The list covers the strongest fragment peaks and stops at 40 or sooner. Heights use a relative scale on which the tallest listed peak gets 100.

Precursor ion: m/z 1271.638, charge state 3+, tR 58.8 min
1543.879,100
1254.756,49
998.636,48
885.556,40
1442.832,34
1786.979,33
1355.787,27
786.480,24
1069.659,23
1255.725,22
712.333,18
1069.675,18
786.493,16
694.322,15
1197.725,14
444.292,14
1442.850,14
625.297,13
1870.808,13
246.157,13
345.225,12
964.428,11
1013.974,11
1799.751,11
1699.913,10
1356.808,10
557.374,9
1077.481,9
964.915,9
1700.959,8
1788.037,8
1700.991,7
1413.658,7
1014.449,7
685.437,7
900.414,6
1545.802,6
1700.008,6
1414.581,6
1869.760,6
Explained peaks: y2+ (246.157) | y3+ (345.225) | y4+ (444.292) | y5+ (557.374) | y6+ (685.437) | y7+ (786.480) | y8+ (885.556) | y9+ (998.636) | y10+ (1069.675) | y11+ (1197.725) | y12+ (1254.756) | y13+ (1355.787) | y14+ (1442.832) | y15+ (1543.879) | y18+ (1786.979) | b6+ (625.297) | b7+ (712.333) | b19+ (1799.751) | b20+ (1870.808) | b21++ (964.428) | b22++ (1013.974) | b7-H2O+ (694.322) | b24-NH3++ (1077.481)
Peptide candidates: {"TEHSVASPASNSSSASNNAAGVSGVTSTGQAIVTQIVVAR": 0.99}
Mods: none
Elemental formula: C156H262N50O61
Monoisotopic mass: 3811.8937 Da
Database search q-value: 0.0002
Residues the ladder does not order: T1-A6, P8-A19, S23-V25, A39-R40

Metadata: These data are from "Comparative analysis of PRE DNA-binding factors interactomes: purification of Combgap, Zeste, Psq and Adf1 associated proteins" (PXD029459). Organism(s): Drosophila melanogaster. Conditions of this sample: strain: S2 cells; material: nuclear extract; extract: immunoprecipitation eluate. Digested with trypsin. Instrument used: Orbitrap Fusion Lumos.